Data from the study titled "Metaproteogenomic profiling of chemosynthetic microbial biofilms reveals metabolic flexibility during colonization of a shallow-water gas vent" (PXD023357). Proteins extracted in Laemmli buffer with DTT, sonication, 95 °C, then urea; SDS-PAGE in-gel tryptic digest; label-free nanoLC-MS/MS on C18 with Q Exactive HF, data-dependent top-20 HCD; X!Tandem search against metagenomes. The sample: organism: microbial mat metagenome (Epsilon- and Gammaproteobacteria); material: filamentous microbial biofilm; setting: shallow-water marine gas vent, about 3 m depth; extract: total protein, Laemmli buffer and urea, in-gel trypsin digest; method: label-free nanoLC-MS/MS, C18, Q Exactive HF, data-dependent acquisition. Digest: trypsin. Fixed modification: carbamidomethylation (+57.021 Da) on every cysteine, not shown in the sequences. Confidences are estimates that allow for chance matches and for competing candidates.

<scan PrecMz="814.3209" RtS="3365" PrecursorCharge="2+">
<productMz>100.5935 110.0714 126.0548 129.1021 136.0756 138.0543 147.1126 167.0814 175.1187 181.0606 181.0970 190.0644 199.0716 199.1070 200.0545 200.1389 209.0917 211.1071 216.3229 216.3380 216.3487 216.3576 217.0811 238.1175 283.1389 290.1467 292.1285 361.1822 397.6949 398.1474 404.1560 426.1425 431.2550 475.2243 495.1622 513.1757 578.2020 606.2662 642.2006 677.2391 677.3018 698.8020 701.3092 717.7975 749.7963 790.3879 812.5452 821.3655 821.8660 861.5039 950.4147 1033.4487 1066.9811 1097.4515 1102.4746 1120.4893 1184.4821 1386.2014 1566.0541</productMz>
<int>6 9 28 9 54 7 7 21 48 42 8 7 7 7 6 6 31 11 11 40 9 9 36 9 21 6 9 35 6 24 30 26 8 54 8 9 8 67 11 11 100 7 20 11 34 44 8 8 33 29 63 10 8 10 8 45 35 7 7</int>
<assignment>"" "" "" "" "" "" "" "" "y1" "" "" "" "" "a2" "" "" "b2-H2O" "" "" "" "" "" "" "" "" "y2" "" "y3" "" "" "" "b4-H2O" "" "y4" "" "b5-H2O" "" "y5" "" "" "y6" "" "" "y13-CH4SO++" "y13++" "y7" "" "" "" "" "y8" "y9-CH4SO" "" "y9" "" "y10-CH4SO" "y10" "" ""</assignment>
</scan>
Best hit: EPGCSM(ox)CLAMNADR
ID confidence: very high
Runners-up: -
Elemental formula: C61H102N20O24S4
Calculated monoisotopic mass: 1626.6259 Da
Share of listed intensity explained: 51%
Backbone bonds with an ion: 11 of 13
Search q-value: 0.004
Observed mass: 1626.627 Da
Order not fixed by the main ion series: P2-C4